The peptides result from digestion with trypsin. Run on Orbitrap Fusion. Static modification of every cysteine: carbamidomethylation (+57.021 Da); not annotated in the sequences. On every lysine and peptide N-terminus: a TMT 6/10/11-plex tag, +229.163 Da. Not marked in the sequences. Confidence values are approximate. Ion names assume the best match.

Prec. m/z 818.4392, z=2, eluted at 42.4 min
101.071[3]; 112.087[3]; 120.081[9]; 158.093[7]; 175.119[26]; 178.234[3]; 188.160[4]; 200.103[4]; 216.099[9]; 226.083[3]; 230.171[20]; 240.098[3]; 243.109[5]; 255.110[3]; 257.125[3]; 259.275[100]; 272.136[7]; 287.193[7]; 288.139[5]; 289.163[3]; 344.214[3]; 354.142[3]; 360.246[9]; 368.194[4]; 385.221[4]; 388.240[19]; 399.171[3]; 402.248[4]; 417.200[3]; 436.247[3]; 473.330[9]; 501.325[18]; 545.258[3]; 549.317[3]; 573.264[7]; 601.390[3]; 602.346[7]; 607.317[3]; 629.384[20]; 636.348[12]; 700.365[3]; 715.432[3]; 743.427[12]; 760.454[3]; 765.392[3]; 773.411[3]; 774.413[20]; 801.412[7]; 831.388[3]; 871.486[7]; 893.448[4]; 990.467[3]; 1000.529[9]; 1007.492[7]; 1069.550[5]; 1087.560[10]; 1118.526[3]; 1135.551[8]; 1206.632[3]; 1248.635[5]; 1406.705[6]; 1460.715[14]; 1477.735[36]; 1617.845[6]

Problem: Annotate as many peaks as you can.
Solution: 101.07 immonium Q | 112.09 immonium R-17 | 120.08 immonium F | 158.09 y1-17 | 175.12 y1 | 230.17 tag ion | 243.11 internal-QN | 272.14 y2-17 | 287.19 b1 | 289.16 y2 | 360.25 a2 | 385.22 y3-17 | 388.24 b2 | 402.25 y3 | 473.33 a3 | 501.33 b3 | 549.32 y4 | 601.39 a4 | 629.38 b4 | 636.35 y5 | 715.43 a5 | 743.43 b5 | 765.39 y6 | 871.49 b6 | 893.45 y7 | 990.47 y8-17 | 1000.53 b7 | 1007.49 y8 | 1069.55 b8-18 | 1087.56 b8 | 1118.53 y9-17 | 1135.55 y9 | 1248.64 y10

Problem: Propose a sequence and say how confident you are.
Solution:
* GTIQNQESFLNR (prob. 99%)

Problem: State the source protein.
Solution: Lactate utilization protein C (lutC, O32259), residues 4 to 15.

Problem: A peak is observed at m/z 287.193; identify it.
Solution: Identity of m/z 287.193: b1 - the first residue (G), charge 1+.

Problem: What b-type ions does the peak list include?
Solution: b1, b2, b3, b4, b5, b6, b7 and b8.

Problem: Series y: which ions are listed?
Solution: y1, y2, y3, y4, y5, y6, y7, y8, y9 and y10.